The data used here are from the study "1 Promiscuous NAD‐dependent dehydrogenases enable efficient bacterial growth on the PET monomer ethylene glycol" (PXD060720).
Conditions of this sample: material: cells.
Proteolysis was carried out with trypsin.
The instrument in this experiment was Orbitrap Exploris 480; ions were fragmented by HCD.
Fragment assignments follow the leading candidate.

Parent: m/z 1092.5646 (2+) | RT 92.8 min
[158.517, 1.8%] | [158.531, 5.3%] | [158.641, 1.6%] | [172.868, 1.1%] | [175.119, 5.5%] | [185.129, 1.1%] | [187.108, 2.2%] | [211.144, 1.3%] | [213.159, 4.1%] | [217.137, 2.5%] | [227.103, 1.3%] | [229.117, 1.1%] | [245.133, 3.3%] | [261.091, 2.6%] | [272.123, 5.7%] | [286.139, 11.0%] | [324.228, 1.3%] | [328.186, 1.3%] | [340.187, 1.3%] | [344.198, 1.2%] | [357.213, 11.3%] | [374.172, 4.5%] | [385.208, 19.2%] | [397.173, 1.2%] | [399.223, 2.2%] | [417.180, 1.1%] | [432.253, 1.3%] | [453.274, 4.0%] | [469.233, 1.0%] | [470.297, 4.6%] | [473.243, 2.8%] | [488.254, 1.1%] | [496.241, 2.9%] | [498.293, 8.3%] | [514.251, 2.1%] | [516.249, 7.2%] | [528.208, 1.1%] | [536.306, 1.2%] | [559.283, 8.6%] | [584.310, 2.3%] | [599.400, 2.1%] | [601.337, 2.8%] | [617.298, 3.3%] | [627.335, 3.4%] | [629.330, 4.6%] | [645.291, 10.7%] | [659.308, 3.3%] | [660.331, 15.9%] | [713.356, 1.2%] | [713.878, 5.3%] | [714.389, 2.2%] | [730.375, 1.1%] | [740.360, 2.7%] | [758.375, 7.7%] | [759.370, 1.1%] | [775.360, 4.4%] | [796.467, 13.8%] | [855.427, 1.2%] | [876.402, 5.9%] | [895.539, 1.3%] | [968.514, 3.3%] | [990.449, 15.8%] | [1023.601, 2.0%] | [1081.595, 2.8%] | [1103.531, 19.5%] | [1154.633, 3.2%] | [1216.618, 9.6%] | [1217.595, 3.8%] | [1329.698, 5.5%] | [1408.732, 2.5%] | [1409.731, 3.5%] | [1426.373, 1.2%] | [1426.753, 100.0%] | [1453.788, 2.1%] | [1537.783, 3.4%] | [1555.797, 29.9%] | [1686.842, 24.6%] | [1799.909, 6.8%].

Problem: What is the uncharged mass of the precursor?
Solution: (m/z − 1.00728) × 2 = 2183.115 Da.

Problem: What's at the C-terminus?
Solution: Arginine, symbol R.

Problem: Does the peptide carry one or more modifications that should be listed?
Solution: None to report.

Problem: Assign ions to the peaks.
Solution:
* 1426.753 = y13
* 1555.797 = y14
* 1686.842 = y15
* 1103.531 = y10
* 385.208 = b4
* 660.331 = y6
* 990.449 = y9
* 357.213 = a4
* 286.139 = b3
* 1216.618 = y11
* 559.283 = y5
* 498.293 = b5
* 758.375 = b7
* 1799.909 = y16
* 876.402 = y8
* 272.123 = int. GDV
* 1329.698 = y12
* 175.119 = y1
* 713.878 = y13 2+
* 629.330 = b6
* 470.297 = a5
* 374.172 = int. LME
* 775.360 = y7
* 213.159 = int. VL
* 453.274 = int. EPLL
* 1409.731 = y13-NH3
* 1537.783 = y14-H2O
* 245.133 = int. LM
* 968.514 = b9
* 601.337 = a6
* 1081.595 = b10
* 473.243 = int. VLME
* 740.360 = b7-H2O
* 261.091 = int. ME
* 1408.732 = y13-H2O
* 217.137 = int. LM-CO
* 211.144 = int. PL
* 324.228 = int. PLL
* 328.186 = int. DVL
* 227.103 = int. EP
* 340.187 = int. EPL
* 344.198 = int. VLM
* 855.427 = b8
* 730.375 = a7

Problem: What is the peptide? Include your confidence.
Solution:
- IGDVLMEPLLLNTDTPSAER (confidence 0.99)

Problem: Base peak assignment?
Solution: Assignment for m/z 1426.753: y13, i.e. the last 13 residues (PLLLNTDTPSAER), charge 1+.